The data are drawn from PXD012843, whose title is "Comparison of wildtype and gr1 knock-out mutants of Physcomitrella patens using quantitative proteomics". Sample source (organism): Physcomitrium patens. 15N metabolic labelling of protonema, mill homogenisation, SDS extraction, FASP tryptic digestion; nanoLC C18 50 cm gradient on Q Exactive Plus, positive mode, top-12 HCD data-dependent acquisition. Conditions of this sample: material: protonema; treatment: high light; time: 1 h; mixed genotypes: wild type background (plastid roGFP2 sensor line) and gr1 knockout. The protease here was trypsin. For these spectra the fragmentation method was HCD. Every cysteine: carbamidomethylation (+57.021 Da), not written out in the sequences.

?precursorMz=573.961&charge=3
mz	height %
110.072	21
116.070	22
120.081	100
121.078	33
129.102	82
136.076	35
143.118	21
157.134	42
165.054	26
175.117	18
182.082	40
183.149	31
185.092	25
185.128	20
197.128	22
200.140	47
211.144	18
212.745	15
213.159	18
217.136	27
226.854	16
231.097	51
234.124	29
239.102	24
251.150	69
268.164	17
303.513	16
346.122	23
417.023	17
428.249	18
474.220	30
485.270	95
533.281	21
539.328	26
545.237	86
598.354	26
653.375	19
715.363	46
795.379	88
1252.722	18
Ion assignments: imm(H) (110.072), imm(F) (120.081), y2 (231.097), b2 (251.150), internal PLG (268.164), y3 (346.122), internal LAKD (428.249), y4 (474.220), b6 (533.281), internal PGGAFD (545.237), y7 (715.363), b8 (795.379)
Possible peptides:
1. LHPGGAFDPLGLAKDPD - very likely
Theoretical neutral mass: 1718.8628 Da; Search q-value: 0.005; Observed mass: 1718.861 Da